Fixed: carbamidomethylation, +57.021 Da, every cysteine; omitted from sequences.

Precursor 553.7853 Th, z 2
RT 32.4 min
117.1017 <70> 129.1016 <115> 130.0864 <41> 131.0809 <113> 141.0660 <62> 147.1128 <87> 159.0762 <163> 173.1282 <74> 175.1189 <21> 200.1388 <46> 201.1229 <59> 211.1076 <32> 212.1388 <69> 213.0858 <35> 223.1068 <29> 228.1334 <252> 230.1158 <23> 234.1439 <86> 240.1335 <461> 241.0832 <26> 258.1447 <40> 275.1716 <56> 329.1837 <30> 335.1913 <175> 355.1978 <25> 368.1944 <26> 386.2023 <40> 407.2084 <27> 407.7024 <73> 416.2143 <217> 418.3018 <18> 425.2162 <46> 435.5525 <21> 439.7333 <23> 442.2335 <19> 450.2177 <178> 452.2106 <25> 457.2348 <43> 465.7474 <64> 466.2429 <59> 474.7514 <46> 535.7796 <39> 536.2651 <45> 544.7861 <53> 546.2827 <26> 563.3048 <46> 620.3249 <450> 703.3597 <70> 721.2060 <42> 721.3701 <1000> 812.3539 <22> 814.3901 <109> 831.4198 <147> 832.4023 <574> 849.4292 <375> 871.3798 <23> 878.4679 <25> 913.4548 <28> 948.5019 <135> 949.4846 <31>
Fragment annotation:
147.11 → y1 +K
234.14 → y2 +S
335.19 → y3 +T
450.22 → y4 +D
563.30 → y5 +L
620.32 → y6 +G
721.37 → y7 +T
849.43 → y8 +Q
425.22 → y8^2+
948.50 → y9 +V
474.75 → y9^2+
159.08 → b2 +GT
258.14 → b3 +V
386.20 → b4 +Q
129.10 → y1-H2O
130.09 → y1-NH3
703.36 → y7-H2O
831.42 → y8-H2O
832.40 → y8-NH3
416.21 → y8-H2O^2+
465.75 → y9-H2O^2+
466.24 → y9-NH3^2+
141.07 → b2-H2O
240.13 → b3-H2O
368.19 → b4-H2O
131.08 → a2
544.79 → prec-H2O^2+
173.13 → int TV-CO
200.14 → int VQ-CO
201.12 → int TV
228.13 → int VQ
329.18 → int TVQ
Top candidate: GTVQTGLDTSK [99%]
Modifications: none; Share of listed intensity explained: 84%; Cleavages seen: 9 of 10; Order not fixed by the main ion series: G1-T2

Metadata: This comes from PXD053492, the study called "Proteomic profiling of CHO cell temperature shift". The sample analysed here came from Cricetulus griseus. The sample: strain: CHO-K1 (monoclonal antibody producing); material: cells; medium: SFM-II; treatment: temperature shift to 31 °C. Protein digestion was performed with trypsin. These are HCD spectra acquired on Orbitrap Eclipse.